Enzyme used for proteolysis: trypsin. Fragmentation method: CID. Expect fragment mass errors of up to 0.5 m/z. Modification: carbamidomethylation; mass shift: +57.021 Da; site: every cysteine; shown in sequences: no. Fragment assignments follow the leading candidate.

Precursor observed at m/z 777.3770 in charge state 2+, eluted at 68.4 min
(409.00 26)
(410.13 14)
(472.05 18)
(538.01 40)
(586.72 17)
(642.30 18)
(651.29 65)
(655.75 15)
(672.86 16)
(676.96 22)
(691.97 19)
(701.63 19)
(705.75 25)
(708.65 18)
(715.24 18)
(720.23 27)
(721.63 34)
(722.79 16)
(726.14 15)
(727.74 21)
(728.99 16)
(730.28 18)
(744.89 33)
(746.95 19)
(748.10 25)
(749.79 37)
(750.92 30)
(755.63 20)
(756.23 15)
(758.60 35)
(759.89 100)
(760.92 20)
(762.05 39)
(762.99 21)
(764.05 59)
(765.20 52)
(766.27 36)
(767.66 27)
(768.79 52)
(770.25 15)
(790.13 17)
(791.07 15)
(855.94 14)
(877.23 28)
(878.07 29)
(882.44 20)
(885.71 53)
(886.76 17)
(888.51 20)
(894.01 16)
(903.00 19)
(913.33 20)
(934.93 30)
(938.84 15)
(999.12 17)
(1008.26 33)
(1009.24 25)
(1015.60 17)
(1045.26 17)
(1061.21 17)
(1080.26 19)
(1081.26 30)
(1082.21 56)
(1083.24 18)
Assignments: 409.00 is y3 +AYR, 538.01 is y4 +E, 651.29 is y5 +I, 764.05 is y6 +I, 877.23 is y7 +L, 1008.26 is y8 +M, 676.96 is b6, 790.13 is b7 +L, 903.00 is b8 +I, 1009.24 is y8 iso1
ID: CANEAMLIIEAYR [0.95]
Modified residues: only the fixed ones
Monoisotopic mass: 1552.7378 Da
Intensity explained: 20%
Cleavages seen: 6 of 12
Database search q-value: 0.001
Precursor neutral mass: 1552.739 Da